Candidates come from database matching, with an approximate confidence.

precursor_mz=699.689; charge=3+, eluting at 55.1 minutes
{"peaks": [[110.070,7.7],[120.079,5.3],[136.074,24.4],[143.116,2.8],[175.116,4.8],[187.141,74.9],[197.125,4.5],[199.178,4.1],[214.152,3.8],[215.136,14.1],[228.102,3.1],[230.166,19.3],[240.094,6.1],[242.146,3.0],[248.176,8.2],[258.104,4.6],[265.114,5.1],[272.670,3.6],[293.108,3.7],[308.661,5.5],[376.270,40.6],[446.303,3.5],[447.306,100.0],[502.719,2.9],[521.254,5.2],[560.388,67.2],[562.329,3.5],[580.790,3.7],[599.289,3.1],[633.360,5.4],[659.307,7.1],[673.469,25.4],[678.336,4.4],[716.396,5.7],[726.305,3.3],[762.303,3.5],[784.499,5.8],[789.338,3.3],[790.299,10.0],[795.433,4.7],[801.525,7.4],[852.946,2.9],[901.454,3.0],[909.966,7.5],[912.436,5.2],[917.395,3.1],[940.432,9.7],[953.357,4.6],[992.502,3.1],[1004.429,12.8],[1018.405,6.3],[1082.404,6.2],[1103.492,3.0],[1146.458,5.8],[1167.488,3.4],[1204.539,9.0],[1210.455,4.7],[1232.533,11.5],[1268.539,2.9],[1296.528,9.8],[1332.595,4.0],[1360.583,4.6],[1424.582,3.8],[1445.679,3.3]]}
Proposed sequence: TLNDM(ox)RQEYEQLIAK(tmt) [secure]
Calculated monoisotopic mass: 2096.0775 Da; Intensity explained: 72%; Protein: Keratin, type I cytoskeletal 9 (KRT9, P35527); Location: 322-336; Organism: Homo sapiens; Residues whose order the peaks leave open: T1-L2, N3-E8
Annotation:
447.306: y2
187.141: a2
560.388: y3
376.270: y1
673.469: y4
136.074: Imm-Y
230.166: tag ion
215.136: b2
1004.429: b8
1232.533: b10-CH4SO
1296.528: b10
940.432: b8-CH4SO
801.525: y5
240.094: QE-H2O internal
784.499: y5-NH3
265.114: EY-CO internal
258.104: QE internal
1360.583: b11-CH4SO
197.125: b2-H2O
214.152: QL-CO internal
1424.582: b11
293.108: EY internal
1167.488: b9
1103.492: b9-CH4SO
242.146: QL internal
502.719: b8^2
1268.539: a10

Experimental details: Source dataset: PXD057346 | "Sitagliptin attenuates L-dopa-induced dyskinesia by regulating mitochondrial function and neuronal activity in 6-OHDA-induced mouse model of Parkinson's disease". The sample was prepared from Mus musculus. The sample: run type: fraction series; material: striatum; mixed conditions: vehicle + L-dopa and sitagliptin + L-dopa; fraction: fraction 07. Proteolysis: trypsin. Instrument: Orbitrap Exploris 240; fragmentation: HCD.